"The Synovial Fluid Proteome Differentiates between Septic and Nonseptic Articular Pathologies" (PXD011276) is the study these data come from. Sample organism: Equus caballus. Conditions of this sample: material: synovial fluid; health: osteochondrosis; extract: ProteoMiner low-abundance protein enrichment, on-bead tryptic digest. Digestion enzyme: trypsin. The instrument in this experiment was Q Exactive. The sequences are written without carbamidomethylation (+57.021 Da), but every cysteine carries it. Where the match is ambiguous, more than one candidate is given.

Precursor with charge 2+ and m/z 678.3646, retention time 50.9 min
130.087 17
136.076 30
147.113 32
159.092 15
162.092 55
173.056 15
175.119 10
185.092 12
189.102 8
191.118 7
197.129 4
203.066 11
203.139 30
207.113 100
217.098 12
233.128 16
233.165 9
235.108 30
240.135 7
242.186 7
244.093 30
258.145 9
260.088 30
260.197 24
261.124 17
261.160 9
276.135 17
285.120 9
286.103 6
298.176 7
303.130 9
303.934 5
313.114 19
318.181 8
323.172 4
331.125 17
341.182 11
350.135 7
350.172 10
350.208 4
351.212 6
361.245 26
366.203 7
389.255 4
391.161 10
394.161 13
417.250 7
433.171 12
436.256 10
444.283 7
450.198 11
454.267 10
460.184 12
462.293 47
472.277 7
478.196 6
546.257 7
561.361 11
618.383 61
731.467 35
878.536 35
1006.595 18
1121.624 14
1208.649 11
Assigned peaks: 130.087 [y1-NH3]; 147.113 [y1]; 173.056 [int(DG)]; 203.066 [int(SD)]; 207.113 [a2]; 217.098 [b2-H2O]; 233.165 [int(FL-CO)]; 235.108 [b2]; 240.135 [int(GVT-H2O)]; 242.186 [y2-H2O]; 244.093 [int(DGA)]; 258.145 [int(GVT)]; 260.088 [int(SDG)]; 260.197 [y2]; 261.160 [int(FL)]; 276.135 [int(GAF)]; 318.181 [int(FLG)]; 331.125 [int(SDGA)]; 350.135 [b3]; 361.245 [y3]; 391.161 [int(DGAF)]; 417.250 [int(FLGV)]; 444.283 [y4-H2O]; 450.198 [a5]; 460.184 [b5-H2O]; 462.293 [y4]; 478.196 [b5]; 561.361 [y5]; 618.383 [y6]; 731.467 [y7]; 878.536 [y8]; 1006.595 [y10]; 1121.624 [y11]; 1208.649 [y12]
Rank 1: FSDGAFLGVTTLK [0.99]
Monoisotopic mass: 1354.7133 Da | Share of listed intensity explained: 66% | Bonds covered: 11 of 12 | Protein's organism: Equus caballus | Neutral mass: 1354.715 Da | Order not shown by the fragments: G4-A5